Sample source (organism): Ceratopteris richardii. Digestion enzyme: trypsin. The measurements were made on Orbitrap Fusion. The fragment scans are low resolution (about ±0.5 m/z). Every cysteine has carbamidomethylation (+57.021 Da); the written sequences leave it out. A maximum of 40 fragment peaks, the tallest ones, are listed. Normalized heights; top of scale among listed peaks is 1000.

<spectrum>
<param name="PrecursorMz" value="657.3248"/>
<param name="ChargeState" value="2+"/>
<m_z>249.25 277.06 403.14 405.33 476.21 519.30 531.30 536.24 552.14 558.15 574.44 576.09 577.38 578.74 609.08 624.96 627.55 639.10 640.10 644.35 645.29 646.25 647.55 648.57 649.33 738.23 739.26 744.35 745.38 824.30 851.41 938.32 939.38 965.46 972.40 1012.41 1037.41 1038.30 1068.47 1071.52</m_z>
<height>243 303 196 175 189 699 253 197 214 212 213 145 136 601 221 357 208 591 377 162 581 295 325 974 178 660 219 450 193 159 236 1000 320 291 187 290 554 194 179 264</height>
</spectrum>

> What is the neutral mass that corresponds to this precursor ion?
Neutral mass: 1312.635 Da; formula: (m/z − 1.00728) × 2.

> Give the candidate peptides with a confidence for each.
LYVSIEM(+15.99)ESAR, almost certain, 99%

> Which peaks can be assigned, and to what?
y8: 938.32
precursor-H2O++: 648.57
y9++: 519.30
y6: 738.23
y9: 1037.41
y8 isotope: 939.38
b2: 277.06
y7: 851.41
y5: 609.08
y6 isotope: 739.26
y9 isotope: 1038.30
b9: 1068.47
a7: 824.30

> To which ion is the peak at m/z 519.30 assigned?
The ion y9++ gives the peak at m/z 519.30; it corresponds to the last 9 residues (VSIEMESAR), charge 2+.

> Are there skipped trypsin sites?
No site was missed.